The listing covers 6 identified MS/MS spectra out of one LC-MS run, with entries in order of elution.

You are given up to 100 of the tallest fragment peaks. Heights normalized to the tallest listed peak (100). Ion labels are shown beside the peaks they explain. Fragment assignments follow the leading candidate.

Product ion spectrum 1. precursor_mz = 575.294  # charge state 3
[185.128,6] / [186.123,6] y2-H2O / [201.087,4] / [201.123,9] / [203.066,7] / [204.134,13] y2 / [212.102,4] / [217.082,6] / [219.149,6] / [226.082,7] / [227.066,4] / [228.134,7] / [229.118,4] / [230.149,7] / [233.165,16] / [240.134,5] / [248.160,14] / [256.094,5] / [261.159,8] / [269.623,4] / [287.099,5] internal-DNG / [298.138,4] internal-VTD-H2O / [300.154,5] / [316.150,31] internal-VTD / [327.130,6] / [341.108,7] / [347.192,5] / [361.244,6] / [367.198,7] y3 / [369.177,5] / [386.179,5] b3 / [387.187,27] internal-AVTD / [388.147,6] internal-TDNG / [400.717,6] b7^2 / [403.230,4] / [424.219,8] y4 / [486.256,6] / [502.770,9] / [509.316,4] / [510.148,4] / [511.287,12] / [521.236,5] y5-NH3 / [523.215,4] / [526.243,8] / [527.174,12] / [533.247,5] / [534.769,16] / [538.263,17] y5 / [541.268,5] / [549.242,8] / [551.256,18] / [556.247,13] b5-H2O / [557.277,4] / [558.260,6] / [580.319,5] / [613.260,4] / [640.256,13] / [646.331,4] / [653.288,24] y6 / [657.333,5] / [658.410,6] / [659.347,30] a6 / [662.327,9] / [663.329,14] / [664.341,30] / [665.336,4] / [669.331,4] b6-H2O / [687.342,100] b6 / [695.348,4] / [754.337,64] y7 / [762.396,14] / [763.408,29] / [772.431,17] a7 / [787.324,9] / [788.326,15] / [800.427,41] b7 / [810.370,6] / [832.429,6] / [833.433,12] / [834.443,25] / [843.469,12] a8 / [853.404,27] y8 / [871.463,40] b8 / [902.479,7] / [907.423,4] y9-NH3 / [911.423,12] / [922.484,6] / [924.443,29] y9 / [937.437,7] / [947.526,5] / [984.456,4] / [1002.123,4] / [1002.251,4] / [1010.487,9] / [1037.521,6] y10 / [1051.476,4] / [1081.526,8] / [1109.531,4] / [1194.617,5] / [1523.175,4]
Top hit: RNDTSLLAVTDNGYGK (0.99)
Chemical formula: C72H118N22O27 | Calculated mass: 1722.8537 Da | Share of listed intensity explained: 49% | Backbone bonds with an ion: 10 of 15 | Protein's organism: Chlorobaculum tepidum | Order not fixed by the main ion series: R1-D3, T4-L6, G15-K16

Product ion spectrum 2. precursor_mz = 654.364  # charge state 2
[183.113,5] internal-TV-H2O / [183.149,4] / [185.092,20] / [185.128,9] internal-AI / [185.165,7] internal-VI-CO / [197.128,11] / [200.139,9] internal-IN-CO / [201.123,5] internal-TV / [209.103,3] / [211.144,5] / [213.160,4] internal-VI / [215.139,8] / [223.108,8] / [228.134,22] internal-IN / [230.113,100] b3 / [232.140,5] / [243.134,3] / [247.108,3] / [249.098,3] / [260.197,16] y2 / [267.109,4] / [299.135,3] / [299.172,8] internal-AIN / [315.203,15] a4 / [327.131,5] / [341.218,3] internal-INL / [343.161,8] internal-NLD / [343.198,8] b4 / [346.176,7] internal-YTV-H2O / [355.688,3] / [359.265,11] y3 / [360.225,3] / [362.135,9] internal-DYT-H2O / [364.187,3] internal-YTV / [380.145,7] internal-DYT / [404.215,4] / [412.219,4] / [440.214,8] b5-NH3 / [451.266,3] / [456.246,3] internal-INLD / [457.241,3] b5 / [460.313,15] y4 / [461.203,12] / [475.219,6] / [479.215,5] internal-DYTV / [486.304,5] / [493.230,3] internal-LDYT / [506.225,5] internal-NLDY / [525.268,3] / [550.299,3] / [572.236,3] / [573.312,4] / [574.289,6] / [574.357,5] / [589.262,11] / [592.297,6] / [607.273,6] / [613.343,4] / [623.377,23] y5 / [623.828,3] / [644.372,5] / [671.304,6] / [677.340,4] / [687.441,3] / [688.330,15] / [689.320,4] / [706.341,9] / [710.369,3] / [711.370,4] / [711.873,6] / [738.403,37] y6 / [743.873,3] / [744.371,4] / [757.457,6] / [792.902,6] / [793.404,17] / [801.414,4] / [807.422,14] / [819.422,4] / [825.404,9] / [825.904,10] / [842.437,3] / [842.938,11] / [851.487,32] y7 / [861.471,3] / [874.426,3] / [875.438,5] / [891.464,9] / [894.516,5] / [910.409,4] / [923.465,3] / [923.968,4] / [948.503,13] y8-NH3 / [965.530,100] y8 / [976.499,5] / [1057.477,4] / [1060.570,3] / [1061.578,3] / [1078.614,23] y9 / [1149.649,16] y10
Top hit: SAAINLDYTVIK (0.99)
Chemical formula: C59H98N14O19 | Calculated mass: 1306.7133 Da | Share of listed intensity explained: 58% | Backbone bonds with an ion: 9 of 11 | Protein's organism: Chlorobaculum tepidum | Order not fixed by the main ion series: S1-A2, I11-K12

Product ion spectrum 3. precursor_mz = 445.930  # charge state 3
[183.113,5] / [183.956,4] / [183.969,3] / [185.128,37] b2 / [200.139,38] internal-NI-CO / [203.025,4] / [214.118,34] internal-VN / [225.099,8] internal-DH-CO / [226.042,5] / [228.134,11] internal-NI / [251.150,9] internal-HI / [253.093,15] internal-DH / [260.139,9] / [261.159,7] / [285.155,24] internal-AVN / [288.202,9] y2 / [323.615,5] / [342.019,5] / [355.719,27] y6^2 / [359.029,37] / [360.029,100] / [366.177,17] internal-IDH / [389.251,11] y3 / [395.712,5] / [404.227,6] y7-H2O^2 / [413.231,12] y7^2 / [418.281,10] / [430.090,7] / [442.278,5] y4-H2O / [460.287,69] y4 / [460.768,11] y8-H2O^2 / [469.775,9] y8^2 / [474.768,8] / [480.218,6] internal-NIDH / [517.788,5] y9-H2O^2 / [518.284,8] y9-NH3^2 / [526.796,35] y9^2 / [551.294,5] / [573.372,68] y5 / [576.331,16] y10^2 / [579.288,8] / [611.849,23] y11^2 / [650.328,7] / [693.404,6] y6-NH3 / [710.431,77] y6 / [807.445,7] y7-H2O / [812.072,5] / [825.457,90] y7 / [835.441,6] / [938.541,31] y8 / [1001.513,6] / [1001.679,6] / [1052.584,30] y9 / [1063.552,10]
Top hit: LAVNIDHIATLR (0.99)
Chemical formula: C59H102N18O17 | Calculated mass: 1334.7670 Da | Share of listed intensity explained: 74% | Backbone bonds with an ion: 10 of 11 | Protein's organism: Chlorobaculum tepidum | Order not fixed by the main ion series: L11-R12

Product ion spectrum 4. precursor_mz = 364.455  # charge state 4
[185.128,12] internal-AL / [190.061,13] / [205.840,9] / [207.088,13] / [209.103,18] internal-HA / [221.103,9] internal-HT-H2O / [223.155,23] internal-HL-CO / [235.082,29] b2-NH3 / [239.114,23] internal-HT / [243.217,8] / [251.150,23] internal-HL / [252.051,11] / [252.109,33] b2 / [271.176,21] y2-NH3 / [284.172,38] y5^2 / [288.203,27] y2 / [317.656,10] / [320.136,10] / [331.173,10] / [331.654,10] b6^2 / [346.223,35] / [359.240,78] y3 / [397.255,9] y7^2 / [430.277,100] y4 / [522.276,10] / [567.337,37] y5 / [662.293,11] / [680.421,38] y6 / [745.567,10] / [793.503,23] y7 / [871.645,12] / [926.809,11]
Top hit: NHTATHLLHAALR (0.99)
Chemical formula: C63H103N23O17 | Calculated mass: 1453.7902 Da | Share of listed intensity explained: 76% | Backbone bonds with an ion: 7 of 12 | Protein's organism: Chlorobaculum tepidum | Order not fixed by the main ion series: N1-H2, T3-H6, L12-R13

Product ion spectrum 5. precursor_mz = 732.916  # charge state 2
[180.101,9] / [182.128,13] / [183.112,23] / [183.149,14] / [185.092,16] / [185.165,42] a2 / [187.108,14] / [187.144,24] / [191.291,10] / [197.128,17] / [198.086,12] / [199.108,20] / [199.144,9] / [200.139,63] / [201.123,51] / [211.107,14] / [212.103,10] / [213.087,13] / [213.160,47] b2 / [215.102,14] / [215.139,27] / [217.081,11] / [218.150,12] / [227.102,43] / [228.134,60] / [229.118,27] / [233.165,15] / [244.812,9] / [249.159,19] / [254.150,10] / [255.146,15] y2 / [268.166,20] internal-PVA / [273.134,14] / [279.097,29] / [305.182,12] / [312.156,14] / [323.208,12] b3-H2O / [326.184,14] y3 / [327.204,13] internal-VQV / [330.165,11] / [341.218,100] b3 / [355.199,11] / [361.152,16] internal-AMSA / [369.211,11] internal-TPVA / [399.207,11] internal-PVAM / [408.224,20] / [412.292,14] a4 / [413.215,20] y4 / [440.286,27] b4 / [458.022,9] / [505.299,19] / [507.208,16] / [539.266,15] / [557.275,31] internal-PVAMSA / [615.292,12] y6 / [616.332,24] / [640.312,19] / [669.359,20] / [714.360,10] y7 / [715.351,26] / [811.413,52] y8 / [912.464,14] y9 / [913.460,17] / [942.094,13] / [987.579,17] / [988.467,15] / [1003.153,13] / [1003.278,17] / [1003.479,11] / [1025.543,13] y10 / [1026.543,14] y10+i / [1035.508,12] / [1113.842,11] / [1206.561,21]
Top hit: LVQVLTPVAMSAVH (0.99)
Chemical formula: C66H113N17O18S | Calculated mass: 1463.8170 Da | Share of listed intensity explained: 34% | Backbone bonds with an ion: 10 of 13 | Protein's organism: Chlorobaculum tepidum | Order not fixed by the main ion series: L1-V2, A9-M10, V13-H14

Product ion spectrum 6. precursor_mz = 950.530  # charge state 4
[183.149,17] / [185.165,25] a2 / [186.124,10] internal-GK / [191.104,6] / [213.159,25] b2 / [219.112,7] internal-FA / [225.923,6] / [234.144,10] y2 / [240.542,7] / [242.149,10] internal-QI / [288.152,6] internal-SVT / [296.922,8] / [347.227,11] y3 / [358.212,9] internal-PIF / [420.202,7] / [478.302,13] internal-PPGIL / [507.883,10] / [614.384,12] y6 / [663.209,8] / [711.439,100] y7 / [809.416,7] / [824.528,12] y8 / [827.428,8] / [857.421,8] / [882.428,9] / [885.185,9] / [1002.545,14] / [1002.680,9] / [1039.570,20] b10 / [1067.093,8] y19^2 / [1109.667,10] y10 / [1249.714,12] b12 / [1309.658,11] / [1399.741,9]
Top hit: VIVGKPDTQTPIFAAQIQSVTFNPHWVIPPGILSK (0.90)
Chemical formula: C179H280N44O47 | Calculated mass: 3798.0873 Da | Share of listed intensity explained: 66% | Backbone bonds with an ion: 10 of 34 | Protein's organism: Chlorobaculum tepidum | Order not fixed by the main ion series: V1-I2, V3-T10, P11-I12, F13-Q16, I17-H25, W26-V27, P30-I32, S34-K35

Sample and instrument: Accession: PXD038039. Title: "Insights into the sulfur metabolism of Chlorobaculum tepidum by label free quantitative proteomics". The sample under study is from Chlorobaculum tepidum TLS. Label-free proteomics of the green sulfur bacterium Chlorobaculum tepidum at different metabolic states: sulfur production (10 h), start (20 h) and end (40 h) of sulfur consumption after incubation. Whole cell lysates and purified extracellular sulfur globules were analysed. Cleaved with trypsin. How were the ions fragmented? By HCD.